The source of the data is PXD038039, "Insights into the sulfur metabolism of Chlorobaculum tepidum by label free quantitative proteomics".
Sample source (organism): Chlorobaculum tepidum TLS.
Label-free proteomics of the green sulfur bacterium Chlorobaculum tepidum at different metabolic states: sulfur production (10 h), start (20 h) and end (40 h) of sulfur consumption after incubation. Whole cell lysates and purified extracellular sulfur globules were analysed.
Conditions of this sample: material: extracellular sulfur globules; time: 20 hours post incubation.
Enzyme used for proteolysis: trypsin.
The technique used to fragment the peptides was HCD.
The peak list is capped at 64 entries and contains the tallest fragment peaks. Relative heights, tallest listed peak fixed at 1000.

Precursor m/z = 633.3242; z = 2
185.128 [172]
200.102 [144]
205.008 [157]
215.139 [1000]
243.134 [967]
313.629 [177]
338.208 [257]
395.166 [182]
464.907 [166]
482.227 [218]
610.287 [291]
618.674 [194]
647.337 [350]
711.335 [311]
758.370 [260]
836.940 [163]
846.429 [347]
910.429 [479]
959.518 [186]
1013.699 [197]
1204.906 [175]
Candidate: EIIAQTGATSM(+15.99)K [fairly confident]
PTMs: oxidation on M11
Molecular formula: C52H92N14O20S
Monoisotopic mass: 1264.6333 Da
Mass error: +0.4 ppm
Explained intensity: 74%
Backbone bonds with an ion: 5 of 11
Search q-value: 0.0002
Organism: Chlorobaculum tepidum
Precursor neutral mass: 1264.634 Da
Residues whose order the peaks leave open: E1-I2, A4-Q5, G7-A8, T9-K12
Explained peaks: 482.227 y4, 610.287 y6, 711.335 y7, 910.429 y9, 243.134 b2, 647.337 y7-CH4SO, 846.429 y9-CH4SO, 959.518 y10-CH4SO, 338.208 b3-H2O, 215.139 a2, 185.128 IA internal, 200.102 AQ internal